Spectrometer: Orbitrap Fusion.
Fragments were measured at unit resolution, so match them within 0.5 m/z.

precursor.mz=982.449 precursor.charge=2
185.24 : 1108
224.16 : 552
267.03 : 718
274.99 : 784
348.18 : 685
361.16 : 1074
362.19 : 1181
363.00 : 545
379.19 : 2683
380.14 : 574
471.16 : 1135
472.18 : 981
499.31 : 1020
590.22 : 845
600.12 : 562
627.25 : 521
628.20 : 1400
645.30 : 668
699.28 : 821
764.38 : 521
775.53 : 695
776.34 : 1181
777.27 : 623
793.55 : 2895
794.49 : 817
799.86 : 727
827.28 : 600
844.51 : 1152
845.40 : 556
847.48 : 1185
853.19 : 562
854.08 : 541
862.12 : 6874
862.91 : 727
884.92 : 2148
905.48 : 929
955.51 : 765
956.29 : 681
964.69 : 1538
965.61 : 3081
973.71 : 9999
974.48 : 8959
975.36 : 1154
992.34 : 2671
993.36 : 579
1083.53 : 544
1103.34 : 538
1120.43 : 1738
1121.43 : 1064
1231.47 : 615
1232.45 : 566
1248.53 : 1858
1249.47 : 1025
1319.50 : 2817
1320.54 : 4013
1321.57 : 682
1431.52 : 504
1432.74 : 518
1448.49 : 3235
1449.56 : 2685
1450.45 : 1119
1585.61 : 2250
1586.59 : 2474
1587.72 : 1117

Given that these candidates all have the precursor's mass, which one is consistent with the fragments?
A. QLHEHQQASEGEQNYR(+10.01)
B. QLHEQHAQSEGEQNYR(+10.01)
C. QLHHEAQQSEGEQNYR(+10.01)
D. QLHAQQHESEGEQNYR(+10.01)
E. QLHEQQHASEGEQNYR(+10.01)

C, sequence QLHHEAQQSEGEQNYR(+10.01).

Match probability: 99%
Ion assignments: 185.24 is y1, 224.16 is b2-H2O, 348.18 is y2, 361.16 is b3-H2O, 362.19 is b3-NH3, 379.19 is b3, 380.14 is b3 M+1, 499.31 is b4-NH3, 590.22 is y4, 627.25 is b5-H2O, 628.20 is b5-NH3, 645.30 is b5, 699.28 is b6-NH3, 776.34 is y6, 777.27 is y6 M+1, 793.55 is y13++, 827.28 is b7-NH3, 844.51 is b7, 845.40 is b7 M+1, 862.12 is y14++, 905.48 is y7, 955.51 is b8-NH3, 973.71 is p-H2O++, 992.34 is y8, 993.36 is y8 M+1, 1103.34 is y9-NH3, 1120.43 is y9, 1121.43 is y9 M+1, 1231.47 is y10-NH3, 1232.45 is y10-NH3 M+1, 1248.53 is y10, 1249.47 is y10 M+1, 1319.50 is y11, 1431.52 is y12-NH3, 1448.49 is y12, 1449.56 is y12 M+1, 1585.61 is y13, 1586.59 is y13 M+1